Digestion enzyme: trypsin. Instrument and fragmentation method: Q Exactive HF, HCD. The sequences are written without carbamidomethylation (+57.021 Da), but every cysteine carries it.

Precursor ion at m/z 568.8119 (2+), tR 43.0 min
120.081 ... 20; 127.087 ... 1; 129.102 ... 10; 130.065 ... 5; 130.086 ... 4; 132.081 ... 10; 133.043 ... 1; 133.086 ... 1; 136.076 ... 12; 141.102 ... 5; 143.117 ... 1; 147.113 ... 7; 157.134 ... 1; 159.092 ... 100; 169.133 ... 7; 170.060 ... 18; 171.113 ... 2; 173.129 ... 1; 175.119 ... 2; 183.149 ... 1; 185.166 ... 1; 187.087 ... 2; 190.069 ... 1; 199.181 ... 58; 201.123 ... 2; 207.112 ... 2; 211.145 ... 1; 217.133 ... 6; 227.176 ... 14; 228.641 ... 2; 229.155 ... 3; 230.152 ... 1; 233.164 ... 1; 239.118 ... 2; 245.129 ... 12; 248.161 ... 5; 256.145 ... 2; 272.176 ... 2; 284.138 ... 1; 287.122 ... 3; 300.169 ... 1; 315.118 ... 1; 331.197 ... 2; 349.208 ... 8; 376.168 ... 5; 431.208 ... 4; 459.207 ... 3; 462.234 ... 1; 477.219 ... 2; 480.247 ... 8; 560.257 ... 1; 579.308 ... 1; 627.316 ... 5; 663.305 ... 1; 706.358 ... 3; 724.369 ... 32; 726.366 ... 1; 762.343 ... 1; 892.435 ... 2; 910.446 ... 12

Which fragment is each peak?
147.113 → y1
248.161 → y2
349.208 → y3
480.247 → y4
627.316 → y5
724.369 → y6
910.446 → y7
227.176 → b2
129.102 → y1-18
130.086 → y1-17
230.152 → y2-18
331.197 → y3-18
462.234 → y4-18
706.358 → y6-18
892.435 → y7-18
199.181 → a2
217.133 → internal PF-28
245.129 → internal PF
256.145 → internal WP-28
272.176 → internal IW-28
284.138 → internal WP
300.169 → internal IW
376.168 → internal PFM
431.208 → internal WPF
477.219 → internal PFMT
120.081 → Imm-F
159.092 → Imm-W

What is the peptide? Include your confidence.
{"LIWPFMTTK": "confident, 99%"}

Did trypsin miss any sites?
Missed cleavages: none.